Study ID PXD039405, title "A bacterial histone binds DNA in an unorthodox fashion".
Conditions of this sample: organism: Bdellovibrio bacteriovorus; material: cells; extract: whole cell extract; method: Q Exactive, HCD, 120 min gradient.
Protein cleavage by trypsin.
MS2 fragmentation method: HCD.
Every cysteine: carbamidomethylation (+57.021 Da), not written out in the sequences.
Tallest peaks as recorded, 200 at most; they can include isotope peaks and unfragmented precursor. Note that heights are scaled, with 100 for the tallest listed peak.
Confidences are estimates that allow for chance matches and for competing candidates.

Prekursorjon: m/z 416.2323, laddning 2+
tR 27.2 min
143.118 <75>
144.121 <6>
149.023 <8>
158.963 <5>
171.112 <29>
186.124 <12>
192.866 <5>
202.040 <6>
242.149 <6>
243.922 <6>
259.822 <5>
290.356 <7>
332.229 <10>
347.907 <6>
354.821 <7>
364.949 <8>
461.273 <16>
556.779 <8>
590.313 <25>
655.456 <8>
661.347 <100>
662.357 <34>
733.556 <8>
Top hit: AVAEEGKK (99%)
Calculated monoisotopic mass: 830.4498 Da | Precursor mass error: +0.3 ppm | Explained intensity: 78% | Order taken from the database: A1-V2, G6-K8
Annotated peaks: 143.12 (a(2)), 144.12 (a(2) isotope), 171.11 (b(2)), 186.12 (int(GK)), 242.15 (b(3)), 332.23 (y(3)), 461.27 (y(4)), 590.31 (y(5)), 661.35 (y(6)), 662.36 (y(6) isotope)